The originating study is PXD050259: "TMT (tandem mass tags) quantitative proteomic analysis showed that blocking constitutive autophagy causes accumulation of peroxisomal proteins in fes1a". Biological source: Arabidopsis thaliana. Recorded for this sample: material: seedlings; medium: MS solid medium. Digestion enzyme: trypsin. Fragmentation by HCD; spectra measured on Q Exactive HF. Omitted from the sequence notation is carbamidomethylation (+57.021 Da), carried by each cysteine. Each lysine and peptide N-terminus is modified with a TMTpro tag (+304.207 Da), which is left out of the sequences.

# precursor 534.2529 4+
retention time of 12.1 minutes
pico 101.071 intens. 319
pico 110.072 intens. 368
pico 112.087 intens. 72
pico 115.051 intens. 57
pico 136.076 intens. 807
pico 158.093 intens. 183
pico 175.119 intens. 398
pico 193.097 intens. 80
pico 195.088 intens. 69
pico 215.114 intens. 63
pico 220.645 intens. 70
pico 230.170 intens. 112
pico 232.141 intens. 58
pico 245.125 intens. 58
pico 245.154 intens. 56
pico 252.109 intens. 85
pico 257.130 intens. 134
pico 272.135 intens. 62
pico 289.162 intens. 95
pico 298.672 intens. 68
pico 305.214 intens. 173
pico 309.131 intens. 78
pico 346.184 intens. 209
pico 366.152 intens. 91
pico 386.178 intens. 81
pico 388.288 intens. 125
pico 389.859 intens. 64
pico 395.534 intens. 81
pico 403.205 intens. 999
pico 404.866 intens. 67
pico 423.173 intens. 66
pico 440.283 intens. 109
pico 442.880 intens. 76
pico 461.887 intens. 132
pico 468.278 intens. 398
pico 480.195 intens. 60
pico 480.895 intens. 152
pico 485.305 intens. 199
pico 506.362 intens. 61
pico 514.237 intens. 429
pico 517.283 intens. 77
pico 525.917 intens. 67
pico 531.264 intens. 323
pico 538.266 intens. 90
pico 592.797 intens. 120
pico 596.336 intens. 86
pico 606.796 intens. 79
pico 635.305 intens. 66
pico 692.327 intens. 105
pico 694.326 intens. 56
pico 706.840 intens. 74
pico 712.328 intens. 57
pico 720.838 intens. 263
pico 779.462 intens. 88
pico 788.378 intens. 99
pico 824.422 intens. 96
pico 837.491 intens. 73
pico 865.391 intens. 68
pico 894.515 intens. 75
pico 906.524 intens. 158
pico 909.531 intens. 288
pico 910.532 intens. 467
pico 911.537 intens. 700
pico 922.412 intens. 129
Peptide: YQGGGGHGGHGGGGYQGGGGR (99%)
Precursor mass error: +0.7 ppm
Share of listed intensity explained: 66%
Backbone bonds with an ion: 15 of 20
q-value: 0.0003
Precursor neutral mass: 2132.982 Da
Peak identities: [(403.205, "y5"), (136.076, "immonium Y"), (514.237, "y6-NH3"), (175.119, "y1"), (468.278, "b1"), (110.072, "immonium H"), (531.264, "y6"), (101.071, "immonium Q"), (720.838, "b14²⁺"), (346.184, "y4"), (158.093, "y1-NH3"), (305.214, "whole tag"), (480.895, "b14³⁺"), (461.887, "b13³⁺"), (922.412, "y11"), (440.283, "a1"), (692.327, "b13²⁺"), (824.422, "b6"), (289.162, "y3"), (538.266, "b9²⁺"), (596.336, "b2"), (252.109, "int GGH"), (386.178, "y5-NH3"), (606.796, "b10²⁺"), (309.131, "int GGGH"), (442.880, "b12³⁺"), (112.087, "immonium R-NH3"), (195.088, "int GH"), (865.391, "y10"), (404.866, "b10³⁺"), (635.305, "b11²⁺"), (215.114, "y2-NH3"), (272.135, "y3-NH3"), (232.141, "y2"), (712.328, "b14-NH3²⁺"), (115.051, "int GG"), (694.326, "y7")]